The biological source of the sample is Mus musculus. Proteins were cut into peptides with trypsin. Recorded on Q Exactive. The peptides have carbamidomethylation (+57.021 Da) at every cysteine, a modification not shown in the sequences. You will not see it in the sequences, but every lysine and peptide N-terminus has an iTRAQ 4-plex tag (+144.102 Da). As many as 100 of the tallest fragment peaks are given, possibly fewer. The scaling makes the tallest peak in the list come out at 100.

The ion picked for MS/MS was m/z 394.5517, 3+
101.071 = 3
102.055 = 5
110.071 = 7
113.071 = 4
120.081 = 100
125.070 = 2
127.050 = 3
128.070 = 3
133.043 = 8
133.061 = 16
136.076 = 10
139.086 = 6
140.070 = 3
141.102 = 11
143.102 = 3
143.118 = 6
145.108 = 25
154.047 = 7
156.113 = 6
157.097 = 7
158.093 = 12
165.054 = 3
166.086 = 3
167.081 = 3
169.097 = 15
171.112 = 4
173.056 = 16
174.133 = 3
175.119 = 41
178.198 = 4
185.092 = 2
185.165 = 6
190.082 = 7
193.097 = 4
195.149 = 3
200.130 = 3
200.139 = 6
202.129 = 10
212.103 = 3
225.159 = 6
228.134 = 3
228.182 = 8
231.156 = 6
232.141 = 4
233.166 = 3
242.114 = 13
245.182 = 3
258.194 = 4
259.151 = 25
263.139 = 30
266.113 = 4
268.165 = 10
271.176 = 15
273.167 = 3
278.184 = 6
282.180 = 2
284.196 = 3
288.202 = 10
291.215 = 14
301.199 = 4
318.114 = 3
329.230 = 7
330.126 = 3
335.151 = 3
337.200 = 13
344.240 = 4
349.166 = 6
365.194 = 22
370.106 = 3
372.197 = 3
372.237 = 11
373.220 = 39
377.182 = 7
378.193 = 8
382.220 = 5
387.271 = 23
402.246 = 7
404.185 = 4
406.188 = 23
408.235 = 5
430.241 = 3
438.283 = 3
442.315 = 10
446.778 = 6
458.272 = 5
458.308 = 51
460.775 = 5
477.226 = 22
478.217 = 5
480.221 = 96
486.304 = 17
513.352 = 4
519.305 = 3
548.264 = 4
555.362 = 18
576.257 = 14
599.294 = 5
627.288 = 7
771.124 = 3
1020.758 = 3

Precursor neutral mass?
The neutral mass is 1180.633 Da, from (m/z − 1.00728) × 3.

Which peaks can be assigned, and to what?
- 175.119: y1 +R
- 288.202: y2 +L
- 387.271: y3 +V
- 458.308: y4 +A
- 555.362: y5 +P
- 278.184: y5(2+)
- 202.129: b1 +G
- 365.194: b2 +Y
- 480.221: b3 +D
- 627.288: b4 +F
- 158.093: y1-NH3
- 271.176: y2-NH3
- 174.133: a1
- 337.200: a2
- 599.294: a4
- 141.102: internal PA-CO
- 143.118: internal AV-CO
- 169.097: internal PA
- 171.112: internal AV
- 268.165: internal PAV
- 284.196: internal AVL
- 120.081: imm(F)
- 136.076: imm(Y)
- 145.108: cleaved tag

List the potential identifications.
GYDFPAVLR
Estimated probability: 99%

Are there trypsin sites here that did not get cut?
No missed sites.